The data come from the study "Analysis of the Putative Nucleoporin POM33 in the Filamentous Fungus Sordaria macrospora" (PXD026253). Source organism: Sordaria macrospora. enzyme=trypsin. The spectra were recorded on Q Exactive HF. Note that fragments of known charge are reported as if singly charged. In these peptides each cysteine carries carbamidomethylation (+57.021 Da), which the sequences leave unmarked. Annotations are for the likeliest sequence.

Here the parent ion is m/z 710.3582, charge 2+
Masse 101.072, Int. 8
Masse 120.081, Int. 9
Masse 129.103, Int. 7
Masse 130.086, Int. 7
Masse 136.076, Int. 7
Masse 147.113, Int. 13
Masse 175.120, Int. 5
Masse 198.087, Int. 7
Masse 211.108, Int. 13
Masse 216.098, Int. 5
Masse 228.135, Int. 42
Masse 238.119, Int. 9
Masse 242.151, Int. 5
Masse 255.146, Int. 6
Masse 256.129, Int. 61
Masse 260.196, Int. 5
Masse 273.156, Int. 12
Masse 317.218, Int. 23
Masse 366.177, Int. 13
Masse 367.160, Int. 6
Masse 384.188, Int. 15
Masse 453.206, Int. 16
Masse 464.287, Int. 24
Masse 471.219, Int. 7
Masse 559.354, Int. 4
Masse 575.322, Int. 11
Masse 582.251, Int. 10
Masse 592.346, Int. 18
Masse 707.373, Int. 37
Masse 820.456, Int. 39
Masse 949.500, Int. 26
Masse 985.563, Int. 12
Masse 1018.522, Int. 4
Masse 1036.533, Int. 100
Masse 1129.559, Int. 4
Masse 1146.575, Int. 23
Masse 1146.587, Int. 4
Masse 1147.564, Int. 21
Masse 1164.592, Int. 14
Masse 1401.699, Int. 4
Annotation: y1 (147.113) | y2 (260.196) | y3 (317.218) | y4 (464.287) | y5 (592.346) | y6 (707.373) | y7 (820.456) | y8 (949.500) | y9 (1036.533) | y10 (1164.592) | b2 (256.129) | b3 (384.188) | b4 (471.219) | y1-H2O (129.103) | y1-NH3 (130.086) | y5-NH3 (575.322) | y9-H2O (1018.522) | y10-H2O (1146.575) | y10-NH3 (1147.564) | b2-H2O (238.119) | b3-H2O (366.177) | b3-NH3 (367.160) | b4-H2O (453.206) | b5-H2O (582.251) | a2 (228.135) | QS-H2O internal (198.087) | QS internal (216.098) | IQ internal (242.151) | immonium Q (101.072) | immonium F (120.081)
Leading candidate: [Formyl]-NIQSELDQFGLK
ID confidence: favoured
Observed mass: 1418.702 Da